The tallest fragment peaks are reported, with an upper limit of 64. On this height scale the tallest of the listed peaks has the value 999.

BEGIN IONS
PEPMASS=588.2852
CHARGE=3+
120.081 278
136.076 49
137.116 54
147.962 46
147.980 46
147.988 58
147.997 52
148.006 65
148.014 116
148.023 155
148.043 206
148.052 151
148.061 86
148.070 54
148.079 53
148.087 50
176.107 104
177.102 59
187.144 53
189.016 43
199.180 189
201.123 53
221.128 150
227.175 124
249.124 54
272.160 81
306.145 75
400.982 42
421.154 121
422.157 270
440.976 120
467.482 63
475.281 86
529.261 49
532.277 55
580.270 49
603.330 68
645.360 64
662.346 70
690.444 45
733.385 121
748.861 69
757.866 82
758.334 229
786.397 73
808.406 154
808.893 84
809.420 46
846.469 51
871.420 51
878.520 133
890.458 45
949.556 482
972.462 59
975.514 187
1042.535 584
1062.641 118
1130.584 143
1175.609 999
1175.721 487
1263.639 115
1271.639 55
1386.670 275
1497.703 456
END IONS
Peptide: FTQDTQPHYIYSPR(+10.01) (prob. 99%)
Modified residues: a heavy SILAC label on R14
Backbone bonds with an ion: 6 of 13
Protein: Cytoplasmic dynein 1 heavy chain 1 (DYNC1H1, Q14204)
Position in protein: 2784-2797
Order not fixed by the main ion series: F1-T2, T5-Q6, P7-Y9, Y11-R14
Fragment matches: 120.081 is imm F | 136.076 is imm Y | 176.107 is y3-H2O++ | 221.128 is a2+ | 249.124 is b2+ | 532.277 is y4+ | 645.360 is y5+ | 748.861 is y12-H2O++ | 757.866 is y12++ | 1042.535 is y8+ | 1271.639 is y10+ | 1386.670 is y11+ | 1497.703 is y12-NH3+

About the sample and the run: The sample under study is from Homo sapiens. Experimental condition: strain: Jurkat T cells with heavy-labelled Raji B cells; material: PD-1-OST affinity-purified complexes from cell lysate; extract: Strep-Tactin affinity purification. Enzyme used for proteolysis: trypsin. Run on Orbitrap Fusion Lumos. The software merged each recognised isotope cluster into one peak at charge 1.